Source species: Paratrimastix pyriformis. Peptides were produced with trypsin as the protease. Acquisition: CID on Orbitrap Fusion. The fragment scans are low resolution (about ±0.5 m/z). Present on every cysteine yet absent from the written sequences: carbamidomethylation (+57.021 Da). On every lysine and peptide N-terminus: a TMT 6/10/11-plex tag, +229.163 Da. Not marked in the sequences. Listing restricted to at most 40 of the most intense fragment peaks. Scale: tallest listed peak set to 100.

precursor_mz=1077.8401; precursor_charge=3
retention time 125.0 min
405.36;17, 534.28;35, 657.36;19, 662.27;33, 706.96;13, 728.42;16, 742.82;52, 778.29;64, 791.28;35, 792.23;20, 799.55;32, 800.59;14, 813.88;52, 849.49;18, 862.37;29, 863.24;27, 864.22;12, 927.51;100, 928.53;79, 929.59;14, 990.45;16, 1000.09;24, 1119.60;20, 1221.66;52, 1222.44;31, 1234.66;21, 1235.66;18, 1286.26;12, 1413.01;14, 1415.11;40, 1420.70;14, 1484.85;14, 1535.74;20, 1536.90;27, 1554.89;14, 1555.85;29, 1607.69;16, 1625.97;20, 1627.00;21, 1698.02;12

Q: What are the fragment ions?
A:
ion	m/z
y3	405.36
y4	534.28
b4	657.36
y5	662.27
b12++	706.96
b5	728.42
b14++	778.29
y6	791.28
y6 M+1	792.23
b6	799.55
b6 M+1	800.59
b15++	813.88
y7	862.37
b7	927.51
y8	990.45
y9	1119.60
y10	1234.66
y10 M+1	1235.66
b12	1413.01
y11	1420.70
y12	1535.74
b14-H2O	1536.90
b14	1554.89
b15	1625.97
b15 M+1	1627.00

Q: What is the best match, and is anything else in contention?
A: AGWLAAQPTSEAAAAADWDEQAEQEETR (very high, 99%)